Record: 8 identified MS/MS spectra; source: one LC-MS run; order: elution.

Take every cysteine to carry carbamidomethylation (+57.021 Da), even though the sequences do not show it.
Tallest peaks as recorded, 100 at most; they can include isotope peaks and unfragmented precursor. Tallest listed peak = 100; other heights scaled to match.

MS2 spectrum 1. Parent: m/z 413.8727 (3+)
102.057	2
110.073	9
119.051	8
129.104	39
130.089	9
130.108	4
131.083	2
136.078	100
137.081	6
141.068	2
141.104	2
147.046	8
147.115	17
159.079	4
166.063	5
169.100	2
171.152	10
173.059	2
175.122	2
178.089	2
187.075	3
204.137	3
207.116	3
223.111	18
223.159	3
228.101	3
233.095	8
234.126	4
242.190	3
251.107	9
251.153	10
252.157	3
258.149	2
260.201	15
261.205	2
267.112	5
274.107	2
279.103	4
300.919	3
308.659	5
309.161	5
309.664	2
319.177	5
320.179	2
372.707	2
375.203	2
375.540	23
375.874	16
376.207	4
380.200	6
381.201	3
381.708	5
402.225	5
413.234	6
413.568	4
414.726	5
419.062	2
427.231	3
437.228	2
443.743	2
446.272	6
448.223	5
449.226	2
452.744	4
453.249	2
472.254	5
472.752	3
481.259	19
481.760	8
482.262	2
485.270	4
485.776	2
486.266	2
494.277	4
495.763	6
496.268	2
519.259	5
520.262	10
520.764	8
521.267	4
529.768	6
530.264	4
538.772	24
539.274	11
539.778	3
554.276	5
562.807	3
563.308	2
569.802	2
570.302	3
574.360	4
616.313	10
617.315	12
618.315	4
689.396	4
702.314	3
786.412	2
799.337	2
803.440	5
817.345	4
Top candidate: YDGTNDKGELK - strong, 85%; YDGTNDKGEIK - very weak, 15%
Ions assigned, assuming the first: immonium E = 102.057, y1-H2O = 129.104, y1-NH3 = 130.089, y1-H2O isotope = 130.108, immonium Y = 136.078, immonium Y isotope = 137.081, y1 = 147.115, y2-H2O = 242.190, a2 = 251.107, y2 = 260.201, y2 isotope = 261.205, internal DGT = 274.107, b2 = 279.103, y7^2+ = 402.225, y8-H2O^2+ = 443.743, y4 = 446.272, y8^2+ = 452.744, y8^2+ isotope = 453.249, y9-H2O^2+ = 472.254, y9-H2O^2+ isotope = 472.752, y9^2+ = 481.259, y9^2+ isotope = 481.760, y9^2+ 2nd isotope = 482.262, y10-H2O^2+ = 529.768, y10^2+ = 538.772, y10^2+ isotope = 539.274, y10^2+ 2nd isotope = 539.778, y5 = 574.360, y6 = 689.396, y7-NH3 = 786.412, y7 = 803.440
Likely co-fragmented peptide: LHELKPAEGSR [z=3] - y1 = 175.122, b2 = 251.153, y3 = 319.177, b3 = 380.200, y4 = 448.223, y5 = 519.259, y6 = 616.313

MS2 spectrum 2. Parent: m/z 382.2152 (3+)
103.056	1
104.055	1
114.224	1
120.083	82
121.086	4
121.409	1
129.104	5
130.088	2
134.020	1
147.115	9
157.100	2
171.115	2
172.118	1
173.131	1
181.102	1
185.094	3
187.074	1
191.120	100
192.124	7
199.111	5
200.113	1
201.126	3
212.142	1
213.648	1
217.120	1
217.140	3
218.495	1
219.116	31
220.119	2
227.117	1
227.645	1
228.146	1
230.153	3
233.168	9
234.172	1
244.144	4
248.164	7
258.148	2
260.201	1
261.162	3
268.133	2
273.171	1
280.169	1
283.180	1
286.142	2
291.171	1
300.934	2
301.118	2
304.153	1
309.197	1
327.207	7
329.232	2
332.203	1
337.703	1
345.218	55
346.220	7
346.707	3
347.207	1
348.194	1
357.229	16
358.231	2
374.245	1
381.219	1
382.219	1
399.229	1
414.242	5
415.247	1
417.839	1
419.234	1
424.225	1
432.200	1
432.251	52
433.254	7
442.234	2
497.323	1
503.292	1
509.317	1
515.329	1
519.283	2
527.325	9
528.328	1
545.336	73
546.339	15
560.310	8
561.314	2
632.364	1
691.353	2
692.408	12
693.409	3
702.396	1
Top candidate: SRIPMGENLK - strong, 90%
Ions assigned: immonium M = 104.055, y1-H2O = 129.104, y1-NH3 = 130.088, y1 = 147.115, b2-NH3 = 227.117, b4^2+ = 227.645, b4^2+ isotope = 228.146, b2 = 244.144, y2 = 260.201, a3 = 329.232, b3 = 357.229, b3 isotope = 358.231, y3 = 374.245, y4 = 503.292, y5 = 560.310, y5 isotope = 561.314, y6 = 691.353
Likely co-fragmented peptide: AFISPTK [z=2] - b2 = 219.116, y2 = 248.164, b3 = 332.203, y3 = 345.218, b4 = 419.234, y4 = 432.251, y5 = 545.336, y6 = 692.408

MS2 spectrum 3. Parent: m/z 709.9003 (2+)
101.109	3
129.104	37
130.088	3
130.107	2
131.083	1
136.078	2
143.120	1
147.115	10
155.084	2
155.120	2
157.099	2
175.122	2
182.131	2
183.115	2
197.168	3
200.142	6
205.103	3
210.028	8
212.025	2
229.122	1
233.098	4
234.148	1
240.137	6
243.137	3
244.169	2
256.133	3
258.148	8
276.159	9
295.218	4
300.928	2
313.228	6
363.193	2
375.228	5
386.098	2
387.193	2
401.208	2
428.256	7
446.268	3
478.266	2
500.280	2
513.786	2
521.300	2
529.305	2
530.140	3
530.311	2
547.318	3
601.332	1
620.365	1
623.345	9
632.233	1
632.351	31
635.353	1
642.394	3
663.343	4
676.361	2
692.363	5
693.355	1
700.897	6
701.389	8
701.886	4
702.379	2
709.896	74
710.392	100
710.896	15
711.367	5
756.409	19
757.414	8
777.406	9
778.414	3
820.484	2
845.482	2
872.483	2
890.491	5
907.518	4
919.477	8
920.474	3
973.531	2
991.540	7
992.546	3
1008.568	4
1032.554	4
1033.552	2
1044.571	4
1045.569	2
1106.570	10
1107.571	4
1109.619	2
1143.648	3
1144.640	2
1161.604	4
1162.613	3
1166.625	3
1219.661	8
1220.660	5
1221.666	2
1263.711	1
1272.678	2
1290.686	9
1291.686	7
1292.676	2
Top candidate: KAIDTITETAVEK - very strong, 99%
Ions assigned: a1 = 101.109, y1-H2O = 129.104, y1-NH3 = 130.088, y1-H2O isotope = 130.107, y1 = 147.115, b2-H2O = 182.131, b2-NH3 = 183.115, b2 = 200.142, y2-H2O = 258.148, y2 = 276.159, b3-H2O = 295.218, b3 = 313.228, y3 = 375.228, internal AIDT = 401.208, b4 = 428.256, y4 = 446.268, b9-H2O^2+ = 478.266, b10-H2O^2+ = 513.786, b5 = 529.305, y5 = 547.318, y11-H2O^2+ = 601.332, b6 = 642.394, y6 = 676.361, precursor-H2O^2+ = 700.897, precursor-NH3^2+ = 701.389, precursor-NH3^2+ isotope = 701.886, precursor^2+ = 709.896, precursor^2+ isotope = 710.392, precursor^2+ 2nd isotope = 710.896, y7 = 777.406, y7 isotope = 778.414, b8 = 872.483, y8 = 890.491, b9 = 973.531, y9 = 991.540, y9 isotope = 992.546, b10 = 1044.571, b10 isotope = 1045.569, y10 = 1106.570, y10 isotope = 1107.571, b11 = 1143.648, y11 = 1219.661, y11 isotope = 1220.660, y11 2nd isotope = 1221.666, b12 = 1272.678, y12 = 1290.686, y12 isotope = 1291.686

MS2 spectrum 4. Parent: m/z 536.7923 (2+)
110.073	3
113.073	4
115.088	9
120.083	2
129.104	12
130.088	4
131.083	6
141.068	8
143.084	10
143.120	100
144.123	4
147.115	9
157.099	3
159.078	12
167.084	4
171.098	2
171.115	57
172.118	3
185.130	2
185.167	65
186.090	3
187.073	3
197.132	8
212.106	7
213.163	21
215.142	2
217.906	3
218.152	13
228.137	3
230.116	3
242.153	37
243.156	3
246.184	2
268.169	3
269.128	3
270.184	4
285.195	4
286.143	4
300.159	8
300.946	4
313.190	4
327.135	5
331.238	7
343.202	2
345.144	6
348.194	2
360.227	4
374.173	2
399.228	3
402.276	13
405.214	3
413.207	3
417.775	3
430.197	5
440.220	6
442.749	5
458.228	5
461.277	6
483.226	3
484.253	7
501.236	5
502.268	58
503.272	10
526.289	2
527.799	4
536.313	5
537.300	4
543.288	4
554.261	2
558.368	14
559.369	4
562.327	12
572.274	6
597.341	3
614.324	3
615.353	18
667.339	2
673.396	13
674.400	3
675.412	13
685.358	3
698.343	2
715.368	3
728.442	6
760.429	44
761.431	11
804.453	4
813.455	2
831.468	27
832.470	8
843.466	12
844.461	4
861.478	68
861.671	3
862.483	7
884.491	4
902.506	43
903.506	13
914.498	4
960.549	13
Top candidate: GTADLLPGNSK - very strong, 99%
Ions assigned: y1-H2O = 129.104, y1-NH3 = 130.088, a2 = 131.083, b2-H2O = 141.068, y1 = 147.115, b2 = 159.078, b3-H2O = 212.106, b3 = 230.116, b4-H2O = 327.135, b4 = 345.144, y3 = 348.194, y4 = 405.214, b5-H2O = 440.220, b5 = 458.228, y5-H2O = 484.253, y5 = 502.268, y5 isotope = 503.272, y6-H2O = 597.341, y6 = 615.353, y7 = 728.442, y8 = 843.466, y9 = 914.498
Likely co-fragmented peptide: GIAASDGVAIAK [z=2] - b2 = 171.115, y2 = 218.152, b3 = 242.153, b4 = 313.190, y3 = 331.238, y4 = 402.276, y6 = 558.368, b7 = 572.274, y7 = 673.396, y8 = 760.429, y9 = 831.468, y10 = 902.506

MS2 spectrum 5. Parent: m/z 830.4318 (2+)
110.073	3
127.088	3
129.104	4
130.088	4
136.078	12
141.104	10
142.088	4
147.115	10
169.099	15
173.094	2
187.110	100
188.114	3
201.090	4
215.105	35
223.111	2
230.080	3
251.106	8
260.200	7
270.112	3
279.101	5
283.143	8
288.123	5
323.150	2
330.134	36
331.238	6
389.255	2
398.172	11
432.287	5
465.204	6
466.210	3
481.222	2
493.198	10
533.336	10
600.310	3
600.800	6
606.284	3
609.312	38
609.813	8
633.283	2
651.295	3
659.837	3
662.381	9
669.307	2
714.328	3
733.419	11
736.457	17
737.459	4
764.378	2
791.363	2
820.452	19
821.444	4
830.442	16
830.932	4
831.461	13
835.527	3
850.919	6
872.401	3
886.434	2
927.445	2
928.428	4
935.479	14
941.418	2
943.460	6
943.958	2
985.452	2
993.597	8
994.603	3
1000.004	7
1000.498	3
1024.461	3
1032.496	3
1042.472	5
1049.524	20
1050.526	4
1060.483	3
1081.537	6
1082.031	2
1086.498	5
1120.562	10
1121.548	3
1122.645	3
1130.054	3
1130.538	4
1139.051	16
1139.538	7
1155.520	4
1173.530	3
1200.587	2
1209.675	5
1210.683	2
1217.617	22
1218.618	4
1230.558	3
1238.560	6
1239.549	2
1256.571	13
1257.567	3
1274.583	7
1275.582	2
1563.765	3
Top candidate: AESYSEGTVPLHTLR - strong, 90%
Ions assigned: immonium H = 110.073, immonium Y = 136.078, a2 = 173.094, b2 = 201.090, b3-H2O = 270.112, b3 = 288.123, y3 = 389.255, y6 = 736.457, y6 isotope = 737.459, y7 = 835.527, y9 = 993.597, y9 isotope = 994.603, y10 = 1122.645, y11 = 1209.675, y11 isotope = 1210.683
Likely co-fragmented peptide: DVDYINAHGTSTPANDSAETTAIK [z=3] - y1 = 147.115, b2 = 215.105, y2 = 260.200, b3 = 330.134, y3 = 331.238, y4 = 432.287, b4 = 493.198, y5 = 533.336, b5 = 606.284, y6 = 662.381, y7 = 733.419, b7 = 791.363, y8 = 820.452, b8 = 928.428, y9 = 935.479, b9 = 985.452, y10 = 1049.524, b10 = 1086.498, y11 = 1120.562, b11 = 1173.530, y12 = 1217.617, b12 = 1274.583, y16 = 1563.765

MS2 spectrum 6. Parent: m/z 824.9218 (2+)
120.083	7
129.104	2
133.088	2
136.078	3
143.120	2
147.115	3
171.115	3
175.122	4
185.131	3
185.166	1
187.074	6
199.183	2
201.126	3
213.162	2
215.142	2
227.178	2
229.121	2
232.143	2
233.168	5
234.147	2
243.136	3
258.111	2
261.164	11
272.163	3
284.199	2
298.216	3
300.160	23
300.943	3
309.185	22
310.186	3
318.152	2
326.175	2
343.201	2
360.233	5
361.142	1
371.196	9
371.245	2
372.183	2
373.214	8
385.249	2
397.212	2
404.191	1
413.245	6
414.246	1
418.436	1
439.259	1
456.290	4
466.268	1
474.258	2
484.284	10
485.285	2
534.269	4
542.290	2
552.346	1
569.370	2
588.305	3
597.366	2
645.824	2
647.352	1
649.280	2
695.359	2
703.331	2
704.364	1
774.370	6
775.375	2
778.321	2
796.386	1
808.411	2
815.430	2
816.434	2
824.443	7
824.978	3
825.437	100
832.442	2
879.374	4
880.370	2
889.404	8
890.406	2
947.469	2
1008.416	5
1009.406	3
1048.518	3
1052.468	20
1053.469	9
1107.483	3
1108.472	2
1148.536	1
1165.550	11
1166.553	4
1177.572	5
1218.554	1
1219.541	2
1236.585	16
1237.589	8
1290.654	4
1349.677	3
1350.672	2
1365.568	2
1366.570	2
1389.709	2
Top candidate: GEIIAIYDADNTPEK - very strong, 99%
Ions assigned: y1-H2O = 129.104, immonium Y = 136.078, y1 = 147.115, internal IA = 185.131, b2 = 187.074, internal II-CO = 199.183, internal EI-CO = 215.142, internal II = 227.178, internal EI = 243.136, a3 = 272.163, internal IIA = 298.216, b3 = 300.160, y3 = 373.214, a4 = 385.249, b4 = 413.245, b4 isotope = 414.246, a5 = 456.290, b5-H2O = 466.268, y4 = 474.258, b5 = 484.284, b5 isotope = 485.285, a6 = 569.370, y5 = 588.305, b6 = 597.366, y6 = 703.331, y7 = 774.370, y7 isotope = 775.375, y8 = 889.404, y8 isotope = 890.406, y9 = 1052.468, y9 isotope = 1053.469, y10-NH3 = 1148.536, y10 = 1165.550, y10 isotope = 1166.553, y11 = 1236.585, y11 isotope = 1237.589, y12 = 1349.677, y12 isotope = 1350.672
Likely co-fragmented peptide: AVIEEVETEMNGDGR [z=2] - b2 = 171.115, y1 = 175.122, y2 = 232.143, b3 = 284.199, b5 = 542.290, y6 = 649.280, y7 = 778.321, y8 = 879.374, y9 = 1008.416, y10 = 1107.483

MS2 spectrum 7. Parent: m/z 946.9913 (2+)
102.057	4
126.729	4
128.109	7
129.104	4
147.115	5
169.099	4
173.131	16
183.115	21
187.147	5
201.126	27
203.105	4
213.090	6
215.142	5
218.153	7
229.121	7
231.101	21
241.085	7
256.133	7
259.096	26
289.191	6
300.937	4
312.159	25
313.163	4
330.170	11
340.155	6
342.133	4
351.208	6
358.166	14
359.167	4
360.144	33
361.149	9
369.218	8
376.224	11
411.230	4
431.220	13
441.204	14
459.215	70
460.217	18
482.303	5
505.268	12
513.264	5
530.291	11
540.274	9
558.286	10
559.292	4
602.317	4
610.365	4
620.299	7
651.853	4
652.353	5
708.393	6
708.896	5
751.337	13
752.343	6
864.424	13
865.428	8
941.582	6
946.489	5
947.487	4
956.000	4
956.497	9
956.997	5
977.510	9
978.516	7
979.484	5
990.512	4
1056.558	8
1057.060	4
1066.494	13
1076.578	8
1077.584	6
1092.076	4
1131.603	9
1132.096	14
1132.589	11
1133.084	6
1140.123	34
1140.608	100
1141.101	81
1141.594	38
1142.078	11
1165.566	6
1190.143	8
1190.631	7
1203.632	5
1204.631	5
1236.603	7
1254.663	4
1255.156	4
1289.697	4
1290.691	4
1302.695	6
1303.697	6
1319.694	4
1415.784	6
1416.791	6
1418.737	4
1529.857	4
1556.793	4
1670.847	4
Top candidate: YSQSEEEVESPLALALK - strong, 90%
Ions assigned: immonium E = 102.057, y1-H2O = 129.104, y1 = 147.115, y9 = 941.582
Likely co-fragmented peptide: VTEEVPASILQNHENVVIIMDESAAK [z=3] - b2 = 201.126, y2 = 218.153, y3 = 289.191, b3 = 330.170, y4 = 376.224, b4 = 459.215, y5 = 505.268, b5 = 558.286, y6 = 620.299, y7 = 751.337, y8 = 864.424, y9 = 977.510, y10 = 1076.578, y12 = 1289.697, y13 = 1418.737

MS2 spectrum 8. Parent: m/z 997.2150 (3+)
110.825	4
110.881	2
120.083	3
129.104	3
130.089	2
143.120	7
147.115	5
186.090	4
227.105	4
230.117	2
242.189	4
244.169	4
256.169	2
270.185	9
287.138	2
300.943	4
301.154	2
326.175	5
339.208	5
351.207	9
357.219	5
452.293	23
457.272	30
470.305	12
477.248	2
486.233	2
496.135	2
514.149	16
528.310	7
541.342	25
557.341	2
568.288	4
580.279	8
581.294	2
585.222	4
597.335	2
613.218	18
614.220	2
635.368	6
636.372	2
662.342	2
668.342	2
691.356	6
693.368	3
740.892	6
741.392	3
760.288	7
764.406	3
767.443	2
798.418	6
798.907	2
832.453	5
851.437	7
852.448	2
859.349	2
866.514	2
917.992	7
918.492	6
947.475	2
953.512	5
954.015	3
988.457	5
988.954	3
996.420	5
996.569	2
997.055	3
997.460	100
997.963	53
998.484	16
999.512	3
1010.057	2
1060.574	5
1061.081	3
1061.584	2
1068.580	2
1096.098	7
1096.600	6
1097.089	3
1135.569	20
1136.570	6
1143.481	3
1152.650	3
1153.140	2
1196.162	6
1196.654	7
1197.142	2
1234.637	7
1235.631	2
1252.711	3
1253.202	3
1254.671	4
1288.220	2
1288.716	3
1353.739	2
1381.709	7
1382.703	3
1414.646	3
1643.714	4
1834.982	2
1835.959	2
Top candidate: GQTQALSIATLAPLGEHQIIDGLGIEESK - very strong, 99%
Ions assigned: y1-H2O = 129.104, y1-NH3 = 130.089, y1 = 147.115, b2 = 186.090, b3 = 287.138, b5 = 486.233, y6 = 662.342, b7-H2O = 668.342, y8 = 832.453, y17^2+ = 917.992, y17^2+ isotope = 918.492, y9 = 947.475, y18^2+ = 953.512, y18^2+ isotope = 954.015, y19^2+ = 1010.057, y20^2+ = 1060.574, y20^2+ isotope = 1061.081, y20^2+ 2nd isotope = 1061.584, y21^2+ = 1096.098, y21^2+ isotope = 1096.600, y22^2+ = 1152.650, y23^2+ = 1196.162, y23^2+ isotope = 1196.654, b13 = 1252.711, y25^2+ = 1288.220, y25^2+ isotope = 1288.716, y17 = 1834.982

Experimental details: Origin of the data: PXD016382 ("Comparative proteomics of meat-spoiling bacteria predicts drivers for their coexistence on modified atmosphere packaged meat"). Experimental condition: material: bacterial cells; medium: meat simulation medium; time: exponential growth phase. Cleavage enzyme: trypsin. The fragmentation method was HCD, and the measurements were made on Q Exactive HF-X.